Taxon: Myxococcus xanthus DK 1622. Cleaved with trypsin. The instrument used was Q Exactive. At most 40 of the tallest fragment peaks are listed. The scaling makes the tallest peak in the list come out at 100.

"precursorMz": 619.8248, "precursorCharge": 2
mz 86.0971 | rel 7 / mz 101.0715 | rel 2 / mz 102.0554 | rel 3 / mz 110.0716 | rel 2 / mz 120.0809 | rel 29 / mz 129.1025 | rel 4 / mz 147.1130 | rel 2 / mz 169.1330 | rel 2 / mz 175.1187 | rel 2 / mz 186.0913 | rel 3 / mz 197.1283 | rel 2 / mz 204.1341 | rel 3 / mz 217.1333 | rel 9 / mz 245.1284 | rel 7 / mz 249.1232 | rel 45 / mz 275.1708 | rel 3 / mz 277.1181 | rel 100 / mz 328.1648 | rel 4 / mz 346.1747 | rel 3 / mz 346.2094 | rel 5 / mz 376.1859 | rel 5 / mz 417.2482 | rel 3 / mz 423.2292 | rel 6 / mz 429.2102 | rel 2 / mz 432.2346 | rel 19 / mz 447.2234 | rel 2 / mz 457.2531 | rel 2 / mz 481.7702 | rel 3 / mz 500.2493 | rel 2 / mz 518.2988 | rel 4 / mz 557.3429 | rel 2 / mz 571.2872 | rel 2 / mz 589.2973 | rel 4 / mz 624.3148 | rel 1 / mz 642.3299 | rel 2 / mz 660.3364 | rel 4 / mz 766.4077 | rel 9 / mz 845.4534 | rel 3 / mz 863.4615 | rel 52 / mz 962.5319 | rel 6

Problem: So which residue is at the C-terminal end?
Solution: Lysine, written K.

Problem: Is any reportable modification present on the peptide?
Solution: Modifications to report: none.

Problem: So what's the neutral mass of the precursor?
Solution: 1237.635 Da, found by subtracting 1.00728 from the m/z and multiplying the difference by 2.

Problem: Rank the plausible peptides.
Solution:
#1 FEVPFTTAAAGK, probability 0.99

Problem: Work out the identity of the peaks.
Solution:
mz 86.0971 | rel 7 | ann ? / mz 101.0715 | rel 2 | ann ? / mz 102.0554 | rel 3 | ann immonium E / mz 110.0716 | rel 2 | ann ? / mz 120.0809 | rel 29 | ann immonium F / mz 129.1025 | rel 4 | ann y1-H2O / mz 147.1130 | rel 2 | ann y1 / mz 169.1330 | rel 2 | ann VP-CO internal / mz 175.1187 | rel 2 | ann ? / mz 186.0913 | rel 3 | ann ? / mz 197.1283 | rel 2 | ann VP internal / mz 204.1341 | rel 3 | ann y2 / mz 217.1333 | rel 9 | ann PF-CO internal / mz 245.1284 | rel 7 | ann PF internal / mz 249.1232 | rel 45 | ann a2 / mz 275.1708 | rel 3 | ann y3 / mz 277.1181 | rel 100 | ann b2 / mz 328.1648 | rel 4 | ann PFT-H2O internal / mz 346.1747 | rel 3 | ann PFT internal / mz 346.2094 | rel 5 | ann y4 / mz 376.1859 | rel 5 | ann b3 / mz 417.2482 | rel 3 | ann y5 / mz 423.2292 | rel 6 | ann y9-H2O^2 / mz 429.2102 | rel 2 | ann ? / mz 432.2346 | rel 19 | ann y9^2 / mz 447.2234 | rel 2 | ann PFTT internal / mz 457.2531 | rel 2 | ann ? / mz 481.7702 | rel 3 | ann y10^2 / mz 500.2493 | rel 2 | ann ? / mz 518.2988 | rel 4 | ann y6 / mz 557.3429 | rel 2 | ann ? / mz 571.2872 | rel 2 | ann ? / mz 589.2973 | rel 4 | ann PFTTAA internal / mz 624.3148 | rel 1 | ann ? / mz 642.3299 | rel 2 | ann ? / mz 660.3364 | rel 4 | ann ? / mz 766.4077 | rel 9 | ann y8 / mz 845.4534 | rel 3 | ann y9-H2O / mz 863.4615 | rel 52 | ann y9 / mz 962.5319 | rel 6 | ann y10

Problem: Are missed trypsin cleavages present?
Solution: Count: 0.